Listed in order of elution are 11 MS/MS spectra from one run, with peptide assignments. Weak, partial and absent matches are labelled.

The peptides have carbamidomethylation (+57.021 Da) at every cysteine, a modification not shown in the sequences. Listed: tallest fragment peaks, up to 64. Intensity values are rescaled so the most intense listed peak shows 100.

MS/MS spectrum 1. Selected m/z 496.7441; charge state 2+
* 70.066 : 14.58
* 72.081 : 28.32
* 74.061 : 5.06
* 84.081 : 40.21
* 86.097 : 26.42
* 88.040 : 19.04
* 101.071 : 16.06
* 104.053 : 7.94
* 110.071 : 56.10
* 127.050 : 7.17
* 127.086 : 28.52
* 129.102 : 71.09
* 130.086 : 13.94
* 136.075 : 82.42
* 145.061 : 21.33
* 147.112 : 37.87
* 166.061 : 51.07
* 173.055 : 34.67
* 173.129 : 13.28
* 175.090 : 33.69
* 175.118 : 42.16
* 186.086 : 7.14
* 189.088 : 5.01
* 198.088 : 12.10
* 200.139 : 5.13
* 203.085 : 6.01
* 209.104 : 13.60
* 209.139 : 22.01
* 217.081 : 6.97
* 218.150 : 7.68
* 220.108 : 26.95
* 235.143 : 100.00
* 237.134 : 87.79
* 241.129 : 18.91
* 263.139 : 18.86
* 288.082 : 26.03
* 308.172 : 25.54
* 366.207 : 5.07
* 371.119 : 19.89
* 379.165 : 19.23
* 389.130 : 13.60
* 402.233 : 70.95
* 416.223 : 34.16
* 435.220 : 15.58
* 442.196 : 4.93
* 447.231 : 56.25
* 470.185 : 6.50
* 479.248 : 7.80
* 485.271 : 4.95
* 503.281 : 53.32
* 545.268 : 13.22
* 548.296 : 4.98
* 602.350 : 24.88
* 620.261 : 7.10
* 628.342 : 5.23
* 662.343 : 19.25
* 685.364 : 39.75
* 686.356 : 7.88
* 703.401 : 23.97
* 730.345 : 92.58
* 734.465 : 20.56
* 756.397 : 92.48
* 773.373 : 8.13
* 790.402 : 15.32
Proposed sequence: DGDTVTPGTK as its M+2 isotope [high, 99%]
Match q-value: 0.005 | Taxon: Nasonia vitripennis
Fragment ions:
P immonium: 70.066
V immonium: 72.081
T immonium: 74.061
K-NH3 immonium: 84.081
a1: 88.040
y1-H2O: 129.102
y1-NH3: 130.086
a2: 145.061
y1: 147.112
b2: 173.055
b3: 288.082
b4-H2O: 371.119
b4: 389.130
y4: 402.233
b5-H2O: 470.185
y5-H2O: 485.271
y5: 503.281
y6: 602.350
y7: 703.401

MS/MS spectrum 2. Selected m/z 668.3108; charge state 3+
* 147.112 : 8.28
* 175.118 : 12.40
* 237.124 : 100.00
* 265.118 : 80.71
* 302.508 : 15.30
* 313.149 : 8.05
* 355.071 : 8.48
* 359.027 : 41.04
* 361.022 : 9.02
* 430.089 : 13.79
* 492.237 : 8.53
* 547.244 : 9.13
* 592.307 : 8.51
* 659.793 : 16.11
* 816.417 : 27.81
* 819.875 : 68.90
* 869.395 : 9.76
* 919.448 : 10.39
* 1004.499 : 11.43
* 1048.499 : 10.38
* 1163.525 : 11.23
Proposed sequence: TYVPSQYDEQAQSSKDR as its M+1 isotope [fairly high, 90%]
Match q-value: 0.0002 | Taxon: Nasonia vitripennis
Fragment ions:
y1: 175.118
a2: 237.124
b2: 265.118
internal PSQ: 313.149
y5: 592.307
y14^2: 819.875
y15^2: 869.395
y8: 919.448
y9: 1048.499
y10: 1163.525

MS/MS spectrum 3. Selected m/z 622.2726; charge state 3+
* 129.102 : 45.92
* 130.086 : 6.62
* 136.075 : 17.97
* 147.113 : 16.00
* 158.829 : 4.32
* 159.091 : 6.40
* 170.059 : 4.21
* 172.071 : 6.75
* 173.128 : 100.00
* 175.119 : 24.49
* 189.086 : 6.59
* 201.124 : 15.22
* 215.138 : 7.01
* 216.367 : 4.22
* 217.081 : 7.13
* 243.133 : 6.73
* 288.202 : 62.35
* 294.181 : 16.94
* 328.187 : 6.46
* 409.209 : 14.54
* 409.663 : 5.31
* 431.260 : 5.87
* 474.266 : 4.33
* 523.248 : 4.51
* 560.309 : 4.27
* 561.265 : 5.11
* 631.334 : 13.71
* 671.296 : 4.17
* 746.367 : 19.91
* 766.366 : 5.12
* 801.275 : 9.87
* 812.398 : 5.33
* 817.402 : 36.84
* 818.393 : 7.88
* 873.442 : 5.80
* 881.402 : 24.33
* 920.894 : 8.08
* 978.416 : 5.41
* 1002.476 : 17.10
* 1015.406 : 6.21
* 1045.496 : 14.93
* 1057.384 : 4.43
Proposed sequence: N(deam)GSFHQM(ox)PMADAEGNIK as its M+1 isotope [low, 40%]; or NGSFHQM(ox)PMADAEGNIK as its M+2 isotope [very low, 35%]; or NGSFHQ(deam)M(ox)PMADAEGNIK as its M+1 isotope [very low, 15%]
Either deamidation, or the instrument picked a heavier isotope.
Taxon: Nasonia vitripennis
Fragment ions, assuming the first:
y1-H2O: 129.102
y1-NH3: 130.086
y1: 147.113
y8^2: 409.209
y4: 431.260
y10^2: 523.248
y6: 631.334
y7: 746.367
y8: 817.402
y10: 1045.496

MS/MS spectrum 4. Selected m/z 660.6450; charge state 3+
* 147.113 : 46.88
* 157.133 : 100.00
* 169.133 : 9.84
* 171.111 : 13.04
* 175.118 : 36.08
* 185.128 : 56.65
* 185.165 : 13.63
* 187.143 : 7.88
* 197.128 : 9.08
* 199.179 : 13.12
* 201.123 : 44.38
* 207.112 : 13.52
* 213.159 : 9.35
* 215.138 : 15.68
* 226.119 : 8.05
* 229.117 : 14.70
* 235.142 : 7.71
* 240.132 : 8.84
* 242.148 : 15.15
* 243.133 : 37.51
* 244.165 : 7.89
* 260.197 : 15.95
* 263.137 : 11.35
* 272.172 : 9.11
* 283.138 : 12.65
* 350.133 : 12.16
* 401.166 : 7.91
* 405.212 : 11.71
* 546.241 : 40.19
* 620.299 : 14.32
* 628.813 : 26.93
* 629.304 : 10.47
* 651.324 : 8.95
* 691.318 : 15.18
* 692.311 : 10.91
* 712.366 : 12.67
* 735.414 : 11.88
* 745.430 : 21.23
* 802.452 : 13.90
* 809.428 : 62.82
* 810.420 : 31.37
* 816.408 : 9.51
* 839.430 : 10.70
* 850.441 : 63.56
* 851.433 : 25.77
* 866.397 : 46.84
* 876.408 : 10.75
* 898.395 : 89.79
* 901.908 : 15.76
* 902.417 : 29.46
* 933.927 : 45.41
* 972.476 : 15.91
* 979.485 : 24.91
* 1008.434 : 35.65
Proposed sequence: LAGGSDAQTGQYPYM(ox)AAIK with a sodium ion in place of a proton (+21.982 Da); the site is not settled [low, 40%]
Fragment ions:
y1: 147.113
a2: 157.133
b2: 185.128
b3: 242.148
y2: 260.197
y7^2: 405.212
y6: 712.366
y7: 809.428
y17-CH4SO^2: 866.397
y17^2: 898.395
y18^2: 933.927
y8: 972.476
b11: 1008.434

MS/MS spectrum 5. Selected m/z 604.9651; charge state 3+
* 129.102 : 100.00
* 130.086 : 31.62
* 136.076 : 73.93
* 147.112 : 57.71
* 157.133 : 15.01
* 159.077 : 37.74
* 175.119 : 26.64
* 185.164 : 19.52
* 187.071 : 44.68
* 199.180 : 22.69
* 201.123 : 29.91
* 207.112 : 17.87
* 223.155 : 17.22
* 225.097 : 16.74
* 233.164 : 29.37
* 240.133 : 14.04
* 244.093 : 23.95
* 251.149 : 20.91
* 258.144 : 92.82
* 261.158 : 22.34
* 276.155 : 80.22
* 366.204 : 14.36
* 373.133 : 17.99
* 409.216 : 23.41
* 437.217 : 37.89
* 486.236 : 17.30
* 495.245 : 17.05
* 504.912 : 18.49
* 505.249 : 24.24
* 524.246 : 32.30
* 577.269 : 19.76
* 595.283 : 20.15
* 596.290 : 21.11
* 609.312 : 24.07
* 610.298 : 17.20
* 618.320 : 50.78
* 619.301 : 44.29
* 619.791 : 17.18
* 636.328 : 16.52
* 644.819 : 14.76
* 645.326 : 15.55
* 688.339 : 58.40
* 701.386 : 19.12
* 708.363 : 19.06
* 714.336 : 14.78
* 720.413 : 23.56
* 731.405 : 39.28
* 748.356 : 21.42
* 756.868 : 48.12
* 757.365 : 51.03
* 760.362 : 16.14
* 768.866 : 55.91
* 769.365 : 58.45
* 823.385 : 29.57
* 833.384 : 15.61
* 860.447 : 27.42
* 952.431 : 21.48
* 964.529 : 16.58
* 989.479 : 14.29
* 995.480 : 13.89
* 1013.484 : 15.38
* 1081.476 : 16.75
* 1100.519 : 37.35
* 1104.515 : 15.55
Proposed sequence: DALHSALDEELARDEK as its M+1 isotope [high, 99%]
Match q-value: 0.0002 | Taxon: Nasonia vitripennis
Fragment ions:
y1-H2O: 129.102
y1-NH3: 130.086
y1: 147.112
a2: 159.077
b2: 187.071
internal LH-CO: 223.155
internal HS: 225.097
internal LH: 251.149
y2-H2O: 258.144
y2: 276.155
y6^2: 366.204
a4: 409.216
b4: 437.217
y8-H2O^2: 486.236
y8^2: 495.245
y13^3: 504.912
y13^3 13C: 505.249
b5: 524.246
b6-H2O: 577.269
b6: 595.283
b6 13C: 596.290
y10^2: 609.312
y5: 618.320
y11^2: 644.819
y11^2 13C: 645.326
y12^2: 688.339
b7: 708.363
y6: 731.405
y13-NH3^2: 748.356
y13^2: 756.868
y13^2 13C: 757.365
b14-NH3^2: 760.362
b14^2: 768.866
b14^2 13C: 769.365
b8: 823.385
b15^2: 833.384
y7: 860.447
b9: 952.431
y8: 989.479
b10: 1081.476
y9: 1104.515

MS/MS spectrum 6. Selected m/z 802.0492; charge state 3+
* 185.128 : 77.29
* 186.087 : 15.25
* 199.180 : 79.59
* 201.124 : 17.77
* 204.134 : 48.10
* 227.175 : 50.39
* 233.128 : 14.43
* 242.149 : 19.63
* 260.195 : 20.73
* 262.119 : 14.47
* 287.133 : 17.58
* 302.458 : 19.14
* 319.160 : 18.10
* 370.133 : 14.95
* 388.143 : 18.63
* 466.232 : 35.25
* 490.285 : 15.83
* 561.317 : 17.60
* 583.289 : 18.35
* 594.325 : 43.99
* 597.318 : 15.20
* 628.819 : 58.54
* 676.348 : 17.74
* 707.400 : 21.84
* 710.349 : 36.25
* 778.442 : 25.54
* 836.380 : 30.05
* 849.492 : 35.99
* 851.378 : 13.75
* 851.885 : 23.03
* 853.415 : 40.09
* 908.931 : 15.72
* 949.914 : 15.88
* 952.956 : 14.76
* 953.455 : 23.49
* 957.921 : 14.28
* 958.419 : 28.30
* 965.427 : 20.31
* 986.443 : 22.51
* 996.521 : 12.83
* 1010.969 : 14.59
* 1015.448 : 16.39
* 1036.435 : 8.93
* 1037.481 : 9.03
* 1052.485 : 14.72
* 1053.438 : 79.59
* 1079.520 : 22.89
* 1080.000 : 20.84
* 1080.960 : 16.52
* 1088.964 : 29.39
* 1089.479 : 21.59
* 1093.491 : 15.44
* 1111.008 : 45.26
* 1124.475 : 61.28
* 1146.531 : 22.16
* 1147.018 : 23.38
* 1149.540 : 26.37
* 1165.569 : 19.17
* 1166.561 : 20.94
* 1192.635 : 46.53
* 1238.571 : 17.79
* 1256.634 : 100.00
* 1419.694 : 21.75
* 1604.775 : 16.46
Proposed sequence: LLFNPNHSNQLAGCCDATELK as its M+2 isotope [high, 98%]
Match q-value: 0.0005 | Taxon: Nasonia vitripennis
Fragment ions:
a2: 199.180
b2: 227.175
internal LAG: 242.149
y2: 260.195
y4: 490.285
y5: 561.317
b10^2: 583.289
y6: 676.348
y7: 836.380
y17^2: 957.921
y17^2 13C: 958.419
y9: 1053.438
y10: 1124.475
b10: 1165.569

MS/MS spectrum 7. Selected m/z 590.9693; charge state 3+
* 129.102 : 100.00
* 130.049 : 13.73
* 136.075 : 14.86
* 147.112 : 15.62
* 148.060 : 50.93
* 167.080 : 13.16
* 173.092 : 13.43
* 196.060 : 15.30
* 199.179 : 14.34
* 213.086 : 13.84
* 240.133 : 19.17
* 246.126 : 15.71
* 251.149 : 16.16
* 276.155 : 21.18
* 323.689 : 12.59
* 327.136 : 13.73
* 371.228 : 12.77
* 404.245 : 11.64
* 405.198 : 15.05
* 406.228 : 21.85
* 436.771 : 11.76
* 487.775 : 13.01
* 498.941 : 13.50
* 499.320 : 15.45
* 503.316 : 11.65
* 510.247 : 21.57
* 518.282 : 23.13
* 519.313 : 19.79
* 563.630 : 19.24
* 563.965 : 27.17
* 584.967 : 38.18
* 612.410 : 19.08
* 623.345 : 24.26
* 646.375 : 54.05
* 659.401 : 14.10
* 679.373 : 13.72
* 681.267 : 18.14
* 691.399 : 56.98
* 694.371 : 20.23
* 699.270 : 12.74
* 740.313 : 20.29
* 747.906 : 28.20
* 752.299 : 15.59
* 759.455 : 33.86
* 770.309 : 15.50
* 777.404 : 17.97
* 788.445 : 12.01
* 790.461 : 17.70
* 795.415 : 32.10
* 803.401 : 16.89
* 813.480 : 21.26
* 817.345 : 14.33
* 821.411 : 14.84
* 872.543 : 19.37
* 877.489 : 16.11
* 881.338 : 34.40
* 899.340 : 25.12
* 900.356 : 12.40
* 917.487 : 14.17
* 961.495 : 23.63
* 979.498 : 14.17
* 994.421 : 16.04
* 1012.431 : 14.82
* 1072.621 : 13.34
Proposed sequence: HLTDSEGIEEGVVGSLK as its M+1 isotope [fairly high, 90%]
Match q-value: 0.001 | Taxon: Nasonia vitripennis
Fragment ions:
y1-H2O: 129.102
y1: 147.112
b2: 251.149
y4: 404.245
y5: 503.316
y7: 659.401
b7: 740.313
y8: 788.445
y9: 917.487

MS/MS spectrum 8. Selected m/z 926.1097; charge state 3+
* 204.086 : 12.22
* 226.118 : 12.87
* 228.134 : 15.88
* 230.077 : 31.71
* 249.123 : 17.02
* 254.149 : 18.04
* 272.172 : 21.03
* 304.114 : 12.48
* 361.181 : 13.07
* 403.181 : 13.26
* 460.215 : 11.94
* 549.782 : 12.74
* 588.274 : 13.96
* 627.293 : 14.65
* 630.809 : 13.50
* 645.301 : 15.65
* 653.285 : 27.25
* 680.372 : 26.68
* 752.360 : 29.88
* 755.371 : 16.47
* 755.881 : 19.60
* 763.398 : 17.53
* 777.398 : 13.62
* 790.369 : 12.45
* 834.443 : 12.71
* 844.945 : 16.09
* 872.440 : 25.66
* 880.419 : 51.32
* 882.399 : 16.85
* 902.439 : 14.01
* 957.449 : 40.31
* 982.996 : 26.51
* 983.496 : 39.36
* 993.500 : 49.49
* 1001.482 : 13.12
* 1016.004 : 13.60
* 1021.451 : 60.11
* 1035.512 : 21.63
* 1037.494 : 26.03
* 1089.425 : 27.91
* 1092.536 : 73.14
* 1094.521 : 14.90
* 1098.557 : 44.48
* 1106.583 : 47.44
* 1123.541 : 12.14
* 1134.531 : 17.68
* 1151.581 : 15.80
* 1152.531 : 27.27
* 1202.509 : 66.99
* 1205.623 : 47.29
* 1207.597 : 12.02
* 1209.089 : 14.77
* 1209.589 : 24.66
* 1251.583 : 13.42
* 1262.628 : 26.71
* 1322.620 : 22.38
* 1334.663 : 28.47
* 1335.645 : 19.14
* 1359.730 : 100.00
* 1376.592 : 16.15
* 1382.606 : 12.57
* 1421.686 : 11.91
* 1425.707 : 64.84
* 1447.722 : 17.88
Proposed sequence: DNEDGTLNISYKPTEPGYYIMNLK as its M+1 isotope [fairly high, 85%]
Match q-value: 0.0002
Fragment ions:
b2: 230.077
y9^2: 549.782
y13^2: 777.398
y15^2: 902.439
y17^2: 1016.004
y9: 1098.557
y20^2: 1151.581
y21^2: 1209.089
y10-H2O: 1209.589
y12: 1425.707

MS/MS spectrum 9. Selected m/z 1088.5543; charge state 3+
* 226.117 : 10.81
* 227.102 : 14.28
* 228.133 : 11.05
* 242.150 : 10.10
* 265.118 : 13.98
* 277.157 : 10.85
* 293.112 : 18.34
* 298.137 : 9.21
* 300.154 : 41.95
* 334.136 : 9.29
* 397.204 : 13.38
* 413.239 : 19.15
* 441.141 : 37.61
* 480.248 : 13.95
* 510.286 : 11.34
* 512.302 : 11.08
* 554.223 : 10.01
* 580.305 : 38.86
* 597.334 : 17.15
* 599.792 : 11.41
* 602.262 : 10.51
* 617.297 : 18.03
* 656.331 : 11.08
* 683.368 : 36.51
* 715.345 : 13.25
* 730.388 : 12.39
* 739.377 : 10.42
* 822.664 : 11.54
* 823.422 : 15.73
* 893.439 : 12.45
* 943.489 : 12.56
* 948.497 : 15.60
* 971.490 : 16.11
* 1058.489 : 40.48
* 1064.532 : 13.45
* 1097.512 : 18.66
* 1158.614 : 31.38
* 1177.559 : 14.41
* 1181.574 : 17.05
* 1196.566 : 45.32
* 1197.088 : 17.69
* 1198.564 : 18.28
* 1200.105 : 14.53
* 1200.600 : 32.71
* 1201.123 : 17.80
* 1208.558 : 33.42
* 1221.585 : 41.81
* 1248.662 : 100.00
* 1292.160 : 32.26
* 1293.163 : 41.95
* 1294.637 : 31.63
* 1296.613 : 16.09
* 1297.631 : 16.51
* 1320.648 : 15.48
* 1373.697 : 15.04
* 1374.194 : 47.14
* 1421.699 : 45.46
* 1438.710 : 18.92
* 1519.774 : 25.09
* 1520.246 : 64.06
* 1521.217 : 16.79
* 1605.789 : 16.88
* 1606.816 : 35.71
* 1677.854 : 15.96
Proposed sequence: GLEIVASSLGAEN(deam)GQSAAALTVAEQYIHAFDK as its M+2 isotope [fairly high, 85%]; or GLEIVASSLGAENGQ(deam)SAAALTVAEQYIHAFDK as its M+2 isotope [very low, 5%]
Taxon: Nasonia vitripennis
Fragment ions, assuming the first:
internal LGA: 242.150
b3: 300.154
internal AFD: 334.136
b4: 413.239
y4: 480.248
b5: 512.302
y5: 617.297
y6: 730.388
y7: 893.439
y23^2: 1196.566
y10: 1221.585
y25^2: 1296.613
y11: 1320.648
y12: 1421.699
y14: 1605.789

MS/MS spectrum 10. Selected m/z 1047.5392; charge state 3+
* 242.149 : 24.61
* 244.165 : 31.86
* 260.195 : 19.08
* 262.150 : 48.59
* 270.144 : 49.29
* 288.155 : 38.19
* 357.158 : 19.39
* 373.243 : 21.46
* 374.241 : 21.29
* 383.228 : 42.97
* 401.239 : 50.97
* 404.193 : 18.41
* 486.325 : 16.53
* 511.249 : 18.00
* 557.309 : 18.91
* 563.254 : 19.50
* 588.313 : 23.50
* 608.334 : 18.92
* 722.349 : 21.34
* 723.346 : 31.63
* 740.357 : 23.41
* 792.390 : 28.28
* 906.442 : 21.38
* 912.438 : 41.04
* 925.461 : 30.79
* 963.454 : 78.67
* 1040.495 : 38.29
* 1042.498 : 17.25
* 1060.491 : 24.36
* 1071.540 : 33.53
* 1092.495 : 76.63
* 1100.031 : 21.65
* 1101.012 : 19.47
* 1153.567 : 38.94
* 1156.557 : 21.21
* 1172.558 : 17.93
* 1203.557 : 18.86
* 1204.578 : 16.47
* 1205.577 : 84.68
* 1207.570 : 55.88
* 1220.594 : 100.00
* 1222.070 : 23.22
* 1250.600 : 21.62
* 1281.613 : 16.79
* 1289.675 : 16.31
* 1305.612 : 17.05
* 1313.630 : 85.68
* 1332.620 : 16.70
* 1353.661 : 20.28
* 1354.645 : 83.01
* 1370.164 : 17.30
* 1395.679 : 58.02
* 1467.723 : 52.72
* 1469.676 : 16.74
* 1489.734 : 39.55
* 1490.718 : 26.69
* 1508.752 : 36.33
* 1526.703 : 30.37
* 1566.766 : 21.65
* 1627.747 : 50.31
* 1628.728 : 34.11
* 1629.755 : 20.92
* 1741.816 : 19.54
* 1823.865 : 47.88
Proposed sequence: ISSLLWGALDETLITGHENGELNIWDSR as its M+1 isotope [fairly high, 90%]
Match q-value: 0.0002 | Taxon: Nasonia vitripennis
Fragment ions:
internal GAL: 242.149
y2: 262.150
b3-H2O: 270.144
b3: 288.155
a4: 373.243
b4-H2O: 383.228
b4: 401.239
y4: 563.254
y18^2: 1042.498
y9-H2O: 1071.540
y19^2: 1100.031
y20^2: 1156.557
y10: 1203.557
y22^2: 1220.594
y23^2: 1313.630
y11: 1332.620
y24^2: 1370.164
y12: 1469.676
y13: 1526.703
y14: 1627.747

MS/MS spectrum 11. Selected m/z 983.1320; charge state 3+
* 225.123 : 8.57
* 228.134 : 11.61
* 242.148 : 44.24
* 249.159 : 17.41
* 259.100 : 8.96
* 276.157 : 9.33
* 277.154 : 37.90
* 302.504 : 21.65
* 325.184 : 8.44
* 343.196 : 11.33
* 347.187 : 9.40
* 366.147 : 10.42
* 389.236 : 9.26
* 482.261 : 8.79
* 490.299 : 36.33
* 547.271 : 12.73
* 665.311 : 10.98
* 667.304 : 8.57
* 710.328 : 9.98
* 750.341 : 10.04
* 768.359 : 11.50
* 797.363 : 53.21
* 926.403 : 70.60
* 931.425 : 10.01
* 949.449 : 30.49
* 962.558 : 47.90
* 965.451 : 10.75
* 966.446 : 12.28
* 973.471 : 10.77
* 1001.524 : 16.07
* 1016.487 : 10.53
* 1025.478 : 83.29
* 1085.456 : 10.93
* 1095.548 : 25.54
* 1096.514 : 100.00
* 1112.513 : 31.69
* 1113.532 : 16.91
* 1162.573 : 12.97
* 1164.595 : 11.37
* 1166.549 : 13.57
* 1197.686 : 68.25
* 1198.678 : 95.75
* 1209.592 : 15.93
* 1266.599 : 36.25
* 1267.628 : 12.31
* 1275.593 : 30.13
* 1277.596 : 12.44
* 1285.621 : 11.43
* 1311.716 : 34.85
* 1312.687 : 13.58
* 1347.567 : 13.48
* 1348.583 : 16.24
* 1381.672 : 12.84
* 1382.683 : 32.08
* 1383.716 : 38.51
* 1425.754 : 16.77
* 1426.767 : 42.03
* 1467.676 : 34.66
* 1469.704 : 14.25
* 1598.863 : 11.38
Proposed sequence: LQTYFDYFDATISNGLAVESYAEAEK as its M+2 isotope [high, 98%]
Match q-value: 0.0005 | Taxon: Nasonia vitripennis
Fragment ions:
b2-NH3: 225.123
b2: 242.148
internal SNG: 259.100
y2: 276.157
b3-H2O: 325.184
b3: 343.196
y3: 347.187
y5: 547.271
y6: 710.328
b6-H2O: 750.341
b6: 768.359
y7: 797.363
y8: 926.403
b7: 931.425
y9: 1025.478
y10: 1096.514
y11: 1209.592
y12: 1266.599
b11-H2O: 1347.567
b11-NH3: 1348.583
y14: 1467.676

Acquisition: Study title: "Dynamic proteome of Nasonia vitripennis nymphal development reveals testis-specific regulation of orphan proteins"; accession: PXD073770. The sample under study is from Nasonia vitripennis. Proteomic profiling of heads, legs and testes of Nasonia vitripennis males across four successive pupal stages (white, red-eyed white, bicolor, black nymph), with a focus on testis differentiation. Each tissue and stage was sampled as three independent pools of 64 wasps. Enzymatic digestion was performed using trypsin. Acquisition was done on Q Exactive HF.